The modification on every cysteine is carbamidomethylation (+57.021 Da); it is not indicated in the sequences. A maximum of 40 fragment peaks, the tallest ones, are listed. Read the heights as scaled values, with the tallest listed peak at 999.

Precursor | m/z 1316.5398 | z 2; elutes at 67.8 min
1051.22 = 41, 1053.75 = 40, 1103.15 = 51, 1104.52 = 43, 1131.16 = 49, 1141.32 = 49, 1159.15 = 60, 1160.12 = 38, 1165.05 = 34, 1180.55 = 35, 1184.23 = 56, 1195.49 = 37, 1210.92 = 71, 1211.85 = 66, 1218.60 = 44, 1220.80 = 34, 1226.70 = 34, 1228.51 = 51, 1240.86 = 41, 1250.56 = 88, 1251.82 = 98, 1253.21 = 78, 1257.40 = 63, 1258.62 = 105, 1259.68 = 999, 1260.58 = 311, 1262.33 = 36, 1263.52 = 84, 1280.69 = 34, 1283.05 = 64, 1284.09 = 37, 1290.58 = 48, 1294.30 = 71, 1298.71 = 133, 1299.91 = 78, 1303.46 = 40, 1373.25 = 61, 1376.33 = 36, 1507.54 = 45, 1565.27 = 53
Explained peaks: -
Best candidate: DPSQGLYCHSDDSWSDAQCIYK (about even, 60%)

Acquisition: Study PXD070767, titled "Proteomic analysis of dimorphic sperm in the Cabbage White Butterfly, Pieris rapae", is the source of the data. Taxonomy: Pieris rapae rapae. Digestion enzyme: trypsin. MS instrument: Orbitrap Fusion Lumos | fragmentation: CID. Fragment masses are of low resolution, good to about 0.5 m/z.